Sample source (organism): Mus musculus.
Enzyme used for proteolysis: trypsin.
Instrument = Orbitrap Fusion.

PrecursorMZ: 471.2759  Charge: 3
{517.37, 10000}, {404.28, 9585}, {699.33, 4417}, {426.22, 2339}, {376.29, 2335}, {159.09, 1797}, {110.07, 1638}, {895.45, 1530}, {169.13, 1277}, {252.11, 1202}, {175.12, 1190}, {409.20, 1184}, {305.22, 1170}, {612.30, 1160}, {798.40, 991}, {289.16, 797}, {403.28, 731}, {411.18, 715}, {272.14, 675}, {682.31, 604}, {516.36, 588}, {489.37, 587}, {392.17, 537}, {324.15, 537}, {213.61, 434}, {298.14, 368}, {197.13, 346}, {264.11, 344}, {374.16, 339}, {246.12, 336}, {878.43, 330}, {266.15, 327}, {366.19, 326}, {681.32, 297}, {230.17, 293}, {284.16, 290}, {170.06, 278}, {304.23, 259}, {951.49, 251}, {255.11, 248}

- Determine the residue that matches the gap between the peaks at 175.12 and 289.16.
  The difference is 114.04, which corresponds to asparagine (N), residue mass 114.04.

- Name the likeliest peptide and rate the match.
  1. [TMTpro]-VLPVSWHNR (99%)

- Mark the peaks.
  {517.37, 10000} b2, {404.28, 9585} b1, {699.33, 4417} y5, {426.22, 2339} y3, {376.29, 2335} a1, {159.09, 1797} immonium W, {110.07, 1638} immonium H, {895.45, 1530} y7, {169.13, 1277} int. PV-CO, {252.11, 1202} int. HN, {175.12, 1190} y1, {409.20, 1184} y3-NH3, {305.22, 1170} tag ion, {612.30, 1160} y4, {798.40, 991} y6, {289.16, 797} y2, {403.28, 731} unknown, {411.18, 715} int. SWH, {272.14, 675} y2-NH3, {682.31, 604} y5-NH3, {516.36, 588} unknown, {489.37, 587} a2, {392.17, 537} unknown, {324.15, 537} int. WH, {213.61, 434} y3^2, {298.14, 368} y4-NH3^2, {197.13, 346} int. PV, {264.11, 344} unknown, {374.16, 339} unknown, {246.12, 336} unknown, {878.43, 330} y7-NH3, {266.15, 327} int. PVS-H2O, {366.19, 326} unknown, {681.32, 297} y5-H2O, {230.17, 293} unknown, {284.16, 290} int. PVS, {170.06, 278} unknown, {304.23, 259} unknown, {951.49, 251} unknown, {255.11, 248} unknown

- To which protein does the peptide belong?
  Lactadherin (Mfge8, P21956), residues 445 to 453.

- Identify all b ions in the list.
  b1 and b2.